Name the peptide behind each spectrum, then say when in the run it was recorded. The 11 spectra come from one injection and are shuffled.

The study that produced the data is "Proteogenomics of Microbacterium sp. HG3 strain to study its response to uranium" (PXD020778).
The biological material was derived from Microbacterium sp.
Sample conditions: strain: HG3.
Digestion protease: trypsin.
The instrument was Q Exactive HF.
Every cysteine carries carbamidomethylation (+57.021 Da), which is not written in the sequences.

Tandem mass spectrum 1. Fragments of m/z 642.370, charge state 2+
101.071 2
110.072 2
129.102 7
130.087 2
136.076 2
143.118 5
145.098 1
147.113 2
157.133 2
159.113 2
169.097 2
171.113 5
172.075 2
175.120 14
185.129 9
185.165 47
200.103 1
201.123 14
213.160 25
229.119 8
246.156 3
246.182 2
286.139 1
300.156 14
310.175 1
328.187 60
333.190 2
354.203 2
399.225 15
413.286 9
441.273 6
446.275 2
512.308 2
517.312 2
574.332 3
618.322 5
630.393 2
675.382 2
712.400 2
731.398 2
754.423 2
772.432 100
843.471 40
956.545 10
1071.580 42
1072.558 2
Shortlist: {"IVDIAPTGALSAR": "99%"}
Peak labels: {"772.432": "y8", "328.187": "b3", "185.165": "a2", "1071.580": "y11", "843.471": "y9", "213.160": "b2", "399.225": "internal VDIA", "201.123": "internal LS", "175.120": "y1", "300.156": "internal DIA", "185.129": "internal IA", "229.119": "internal DI", "441.273": "b4", "246.156": "y2", "574.332": "y6", "333.190": "y3", "157.133": "internal IA-CO", "446.275": "y4", "517.312": "y5", "675.382": "y7", "754.423": "y8-H2O", "169.097": "internal AP", "512.308": "b5", "310.175": "b3-H2O"}
tR = 52.5 min

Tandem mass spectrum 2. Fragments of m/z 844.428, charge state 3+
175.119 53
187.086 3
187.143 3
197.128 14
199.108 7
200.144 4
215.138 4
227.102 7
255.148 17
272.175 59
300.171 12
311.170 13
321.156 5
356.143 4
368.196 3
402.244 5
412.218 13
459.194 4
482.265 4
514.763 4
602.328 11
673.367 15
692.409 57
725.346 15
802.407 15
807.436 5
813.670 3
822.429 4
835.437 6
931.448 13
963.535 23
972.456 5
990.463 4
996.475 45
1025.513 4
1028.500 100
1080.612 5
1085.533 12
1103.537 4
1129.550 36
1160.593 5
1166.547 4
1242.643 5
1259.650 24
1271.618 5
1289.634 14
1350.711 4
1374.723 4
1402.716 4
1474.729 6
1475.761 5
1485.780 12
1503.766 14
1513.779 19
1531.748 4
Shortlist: {"WIAGTRQPDYTITPEEAAEQVR": "90%"}
Peak labels: {"1028.500": "y9", "272.175": "a2", "175.119": "y1", "1129.550": "y10", "802.407": "y7", "673.367": "y6", "1289.634": "b11", "197.128": "internal TI-H2O", "1503.766": "b13", "931.448": "y8", "300.171": "b2", "602.328": "y5", "227.102": "internal PE", "199.108": "internal TP", "402.244": "y3", "1242.643": "y11", "1271.618": "b11-H2O", "1475.761": "a13", "1025.513": "b9", "1402.716": "b12", "356.143": "internal PEE", "1374.723": "a12", "215.138": "internal TI", "187.143": "internal TI-CO"}
tR = 60.8 min

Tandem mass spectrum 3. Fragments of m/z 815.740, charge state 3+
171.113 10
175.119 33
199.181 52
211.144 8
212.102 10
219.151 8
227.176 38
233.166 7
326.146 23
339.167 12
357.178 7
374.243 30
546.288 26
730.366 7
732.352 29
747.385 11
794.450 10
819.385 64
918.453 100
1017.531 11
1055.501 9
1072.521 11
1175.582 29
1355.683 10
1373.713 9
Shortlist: {"LIFVCNPNNPTGTVVSADELER": "99%"}
Peak labels: {"918.453": "y8", "819.385": "y7", "199.181": "a2", "227.176": "b2", "175.119": "y1", "374.243": "b3", "732.352": "y6", "1175.582": "y11", "546.288": "y4", "326.146": "internal NPN", "1072.521": "b9", "747.385": "b6", "1017.531": "y9", "212.102": "internal NP", "1355.683": "y13-H2O", "1055.501": "b9-NH3", "730.366": "b6-NH3", "357.178": "internal PTGT"}
tR = 80.3 min

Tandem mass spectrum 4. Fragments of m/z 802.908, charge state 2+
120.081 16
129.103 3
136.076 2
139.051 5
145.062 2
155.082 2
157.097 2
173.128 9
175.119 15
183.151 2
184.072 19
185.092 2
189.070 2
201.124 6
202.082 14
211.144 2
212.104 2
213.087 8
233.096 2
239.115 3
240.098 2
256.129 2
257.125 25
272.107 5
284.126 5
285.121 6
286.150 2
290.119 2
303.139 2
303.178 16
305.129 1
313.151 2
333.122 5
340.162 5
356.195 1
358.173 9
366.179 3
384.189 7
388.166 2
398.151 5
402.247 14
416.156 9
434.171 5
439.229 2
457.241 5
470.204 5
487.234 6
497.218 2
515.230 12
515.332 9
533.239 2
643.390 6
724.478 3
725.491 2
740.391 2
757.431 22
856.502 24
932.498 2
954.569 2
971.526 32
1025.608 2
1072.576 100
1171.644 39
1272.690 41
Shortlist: {"GSGMTVTDVNQLVQR": "99%"}
Peak labels: {"1072.576": "y9", "1272.690": "y11", "1171.644": "y10", "971.526": "y8", "856.502": "y7", "757.431": "y6", "184.072": "b3-H2O", "303.178": "y2", "175.119": "y1", "402.247": "y3", "202.082": "b3", "515.230": "b6-H2O", "416.156": "b5-H2O", "515.332": "y4", "173.128": "internal TV-CO", "643.390": "y5", "201.124": "internal TV", "434.171": "b5", "333.122": "b4", "272.107": "internal GMT-H2O", "189.070": "internal GM", "286.150": "y2-NH3", "233.096": "internal MT", "290.119": "internal GMT", "145.062": "b2", "533.239": "b6", "356.195": "internal NQL", "305.129": "a4"}
tR = 57.0 min

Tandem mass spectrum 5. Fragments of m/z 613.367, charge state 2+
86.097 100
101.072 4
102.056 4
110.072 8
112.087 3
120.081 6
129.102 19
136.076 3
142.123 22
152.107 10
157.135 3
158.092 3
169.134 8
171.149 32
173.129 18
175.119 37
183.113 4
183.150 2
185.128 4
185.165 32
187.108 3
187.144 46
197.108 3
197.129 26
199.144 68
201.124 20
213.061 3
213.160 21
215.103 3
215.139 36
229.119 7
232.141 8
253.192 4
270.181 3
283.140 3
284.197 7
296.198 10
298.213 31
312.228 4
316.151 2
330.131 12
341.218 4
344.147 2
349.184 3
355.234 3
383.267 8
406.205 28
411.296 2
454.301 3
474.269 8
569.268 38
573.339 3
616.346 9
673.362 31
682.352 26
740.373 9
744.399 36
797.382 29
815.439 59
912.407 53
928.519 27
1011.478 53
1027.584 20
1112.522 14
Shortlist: {"VVVIAAGGGLVDR": "99%"}
Peak labels: {"86.097": "imm. L/I", "199.144": "b2", "815.439": "y9", "175.119": "y1", "744.399": "y8", "185.165": "internal VI-CO", "171.149": "a2", "673.362": "y7", "298.213": "b3", "928.519": "y10", "213.160": "internal VI", "1027.584": "y11", "616.346": "y6", "383.267": "internal VVIA", "284.197": "internal VIA", "185.128": "internal IA", "312.228": "internal VVI", "158.092": "y1-NH3", "355.234": "internal VIAA", "157.135": "internal IA-CO", "112.087": "imm. R-NH3", "215.103": "internal VD", "270.181": "internal GLV", "187.108": "internal VD-CO", "411.296": "b4"}
Another precursor seems to contribute: LTVDDLYGSSR, 2+, precursor 613.30. Ions: b2 215.139, y3 349.184, y4 406.205, y5 569.268, y6 682.352, y7 797.382, y8 912.407, y9 1011.478, y10 1112.522
tR = 52.3 min

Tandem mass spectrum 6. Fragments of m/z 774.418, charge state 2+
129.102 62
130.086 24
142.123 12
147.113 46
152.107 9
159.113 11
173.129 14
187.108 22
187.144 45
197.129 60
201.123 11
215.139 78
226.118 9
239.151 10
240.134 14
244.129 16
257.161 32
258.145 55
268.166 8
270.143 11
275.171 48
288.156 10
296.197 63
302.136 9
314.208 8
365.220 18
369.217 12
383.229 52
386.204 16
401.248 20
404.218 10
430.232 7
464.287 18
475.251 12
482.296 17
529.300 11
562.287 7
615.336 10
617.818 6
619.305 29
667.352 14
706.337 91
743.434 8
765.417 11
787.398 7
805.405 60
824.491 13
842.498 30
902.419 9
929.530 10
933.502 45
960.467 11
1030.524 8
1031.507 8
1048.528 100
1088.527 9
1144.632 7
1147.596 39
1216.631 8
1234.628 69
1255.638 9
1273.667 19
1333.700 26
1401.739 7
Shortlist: {"LTVSVDKVSGSAEQK": "99%"}
Peak labels: {"1048.528": "y10", "706.337": "y7", "215.139": "b2", "1234.628": "y12", "296.197": "b3-H2O", "129.102": "y1-H2O", "197.129": "b2-H2O", "805.405": "y8", "258.145": "y2-NH3", "383.229": "b4-H2O", "275.171": "y2", "147.113": "y1", "187.144": "a2", "933.502": "y9", "1147.596": "y11", "257.161": "y2-H2O", "842.498": "b8", "619.305": "y6", "1333.700": "y13", "130.086": "y1-NH3", "187.108": "internal VS", "1273.667": "b13", "482.296": "b5-H2O", "244.129": "internal DK", "386.204": "y3-H2O", "173.129": "internal TV-CO", "667.352": "y13++", "824.491": "b8-H2O", "475.251": "y4", "201.123": "internal TV", "765.417": "prec-H2O++", "270.143": "internal TVS-H2O", "159.113": "internal VS-CO", "288.156": "internal TVS", "929.530": "b9", "615.336": "b6", "404.218": "y3", "302.136": "internal SVD", "1031.507": "y10-NH3", "1030.524": "y10-H2O", "743.434": "b7", "314.208": "b3", "562.287": "y5", "1144.632": "b12", "787.398": "y8-H2O", "430.232": "internal SVDK", "617.818": "y12++"}
tR = 19.9 min

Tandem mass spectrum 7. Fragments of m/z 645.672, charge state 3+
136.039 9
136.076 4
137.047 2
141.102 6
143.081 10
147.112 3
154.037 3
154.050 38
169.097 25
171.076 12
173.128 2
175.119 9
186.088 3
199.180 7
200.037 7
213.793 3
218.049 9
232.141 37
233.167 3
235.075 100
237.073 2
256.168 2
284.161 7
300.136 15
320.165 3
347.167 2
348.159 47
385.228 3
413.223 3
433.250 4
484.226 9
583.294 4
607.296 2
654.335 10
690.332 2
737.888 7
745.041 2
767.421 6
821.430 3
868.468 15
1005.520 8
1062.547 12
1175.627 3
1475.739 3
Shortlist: {"SM[Oxidation]IIPAMLGHTIAVHDGR": "99%"}
Peak labels: {"235.075": "b2", "348.159": "b3", "232.141": "y2", "169.097": "internal PA", "868.468": "y8", "300.136": "internal PAM", "1062.547": "y10", "171.076": "b2-CH4SO", "654.335": "y6", "484.226": "y4", "175.119": "y1", "1005.520": "y9", "284.161": "b3-CH4SO", "737.888": "y14++", "141.102": "internal PA-CO", "767.421": "y7", "583.294": "y5", "413.223": "internal IPAM", "320.165": "a3", "1175.627": "y11", "347.167": "y3"}
tR = 53.9 min

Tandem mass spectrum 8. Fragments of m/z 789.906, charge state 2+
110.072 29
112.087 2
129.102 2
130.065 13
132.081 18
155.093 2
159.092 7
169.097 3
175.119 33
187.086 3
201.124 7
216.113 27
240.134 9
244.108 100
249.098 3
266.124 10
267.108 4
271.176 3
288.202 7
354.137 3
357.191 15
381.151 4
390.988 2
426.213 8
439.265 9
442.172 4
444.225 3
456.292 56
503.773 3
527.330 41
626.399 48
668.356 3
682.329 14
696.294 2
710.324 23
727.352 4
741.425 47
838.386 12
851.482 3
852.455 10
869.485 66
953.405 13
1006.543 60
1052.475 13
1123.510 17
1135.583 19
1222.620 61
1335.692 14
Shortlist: {"GWLSEHQDVAPALR": "99%"}
Peak labels: {"244.108": "b2", "869.485": "y8", "1222.620": "y11", "1006.543": "y9", "456.292": "y4", "626.399": "y6", "741.425": "y7", "527.330": "y5", "175.119": "y1", "110.072": "imm. H", "216.113": "a2", "710.324": "b6", "1135.583": "y10", "1123.510": "b10", "357.191": "b3", "1335.692": "y12", "682.329": "a6", "1052.475": "b9", "953.405": "b8", "838.386": "b7", "266.124": "internal HQ", "852.455": "y8-NH3", "439.265": "y4-NH3", "240.134": "internal APA", "426.213": "b4-H2O", "201.124": "internal LS", "288.202": "y2", "159.092": "imm. W", "381.151": "internal HQD", "267.108": "internal EH", "249.098": "internal EH-H2O", "271.176": "y2-NH3", "444.225": "b4", "169.097": "internal AP", "851.482": "y8-H2O", "503.773": "y9++", "668.356": "y12++", "112.087": "imm. R-NH3"}
tR = 49.0 min

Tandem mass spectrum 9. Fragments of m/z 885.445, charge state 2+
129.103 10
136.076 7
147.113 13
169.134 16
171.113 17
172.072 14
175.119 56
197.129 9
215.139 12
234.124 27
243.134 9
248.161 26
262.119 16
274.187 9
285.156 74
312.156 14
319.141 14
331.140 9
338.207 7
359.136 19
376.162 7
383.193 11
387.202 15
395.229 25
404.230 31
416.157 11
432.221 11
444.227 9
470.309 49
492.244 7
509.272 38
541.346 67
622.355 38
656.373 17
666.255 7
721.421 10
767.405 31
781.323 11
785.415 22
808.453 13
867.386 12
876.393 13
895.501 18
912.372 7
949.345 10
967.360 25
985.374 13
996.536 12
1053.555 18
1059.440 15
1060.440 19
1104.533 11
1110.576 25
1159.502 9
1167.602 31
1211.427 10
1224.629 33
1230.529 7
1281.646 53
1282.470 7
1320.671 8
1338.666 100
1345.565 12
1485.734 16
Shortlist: {"IGNFGGGGGGTSSVLNFTK": "99%"}
Peak labels: {"1338.666": "y15", "285.156": "b3", "1281.646": "y14", "622.355": "y5", "509.272": "y4", "1224.629": "y13", "1167.602": "y12", "404.230": "a4", "234.124": "internal NF-CO", "248.161": "y2", "395.229": "y3", "1110.576": "y11", "1053.555": "y10", "171.113": "b2", "1485.734": "y16", "262.119": "internal NF", "319.141": "internal GNF", "172.072": "internal GN", "147.113": "y1", "808.453": "y7", "996.536": "y9", "432.221": "b4", "721.421": "y6", "129.103": "y1-H2O", "376.162": "internal GNFG", "492.244": "y4-NH3"}
tR = 66.2 min

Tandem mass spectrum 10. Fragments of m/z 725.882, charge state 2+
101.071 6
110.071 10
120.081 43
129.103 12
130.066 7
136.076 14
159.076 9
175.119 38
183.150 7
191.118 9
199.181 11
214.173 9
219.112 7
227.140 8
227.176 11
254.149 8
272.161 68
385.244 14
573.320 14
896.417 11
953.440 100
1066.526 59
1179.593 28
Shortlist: {"SAILLGCYGLMPR": "99%"}
Peak labels: {"953.440": "y8", "272.161": "b3", "1066.526": "y9", "175.119": "y1", "1179.593": "b11", "136.076": "imm. Y", "385.244": "b4", "573.320": "y5", "199.181": "internal IL-CO", "896.417": "y7", "227.176": "internal IL", "159.076": "b2", "254.149": "b3-H2O"}
tR = 81.5 min

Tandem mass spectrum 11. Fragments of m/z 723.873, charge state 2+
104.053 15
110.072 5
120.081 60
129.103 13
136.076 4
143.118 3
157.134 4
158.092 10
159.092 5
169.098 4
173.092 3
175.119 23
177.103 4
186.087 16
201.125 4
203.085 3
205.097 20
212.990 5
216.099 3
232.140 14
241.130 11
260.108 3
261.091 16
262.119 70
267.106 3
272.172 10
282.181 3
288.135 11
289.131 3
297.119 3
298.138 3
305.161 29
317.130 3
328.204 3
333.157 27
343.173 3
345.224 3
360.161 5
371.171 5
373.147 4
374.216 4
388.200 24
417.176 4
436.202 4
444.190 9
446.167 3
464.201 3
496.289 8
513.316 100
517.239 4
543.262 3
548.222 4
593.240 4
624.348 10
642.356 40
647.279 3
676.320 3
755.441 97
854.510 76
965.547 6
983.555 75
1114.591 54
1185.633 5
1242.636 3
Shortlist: {"FGGAMEVLEPALGR": "99%"}
Peak labels: {"513.316": "y5", "755.441": "y7", "854.510": "y8", "983.555": "y9", "262.119": "b3", "120.081": "imm. F", "1114.591": "y10", "642.356": "y6", "305.161": "a4", "333.157": "b4", "175.119": "y1", "205.097": "b2", "186.087": "internal GGA", "261.091": "internal ME", "104.053": "imm. M", "232.140": "y2", "624.348": "y6-H2O", "158.092": "y1-NH3", "496.289": "y5-NH3", "965.547": "y9-H2O", "360.161": "internal MEV", "1185.633": "y11", "177.103": "a2", "436.202": "a5", "593.240": "b6", "169.098": "internal PA", "298.138": "internal EPA", "464.201": "b5", "260.108": "internal GAM", "317.130": "internal GGAM", "282.181": "internal PAL", "345.224": "y3", "203.085": "internal AM"}
tR = 78.9 min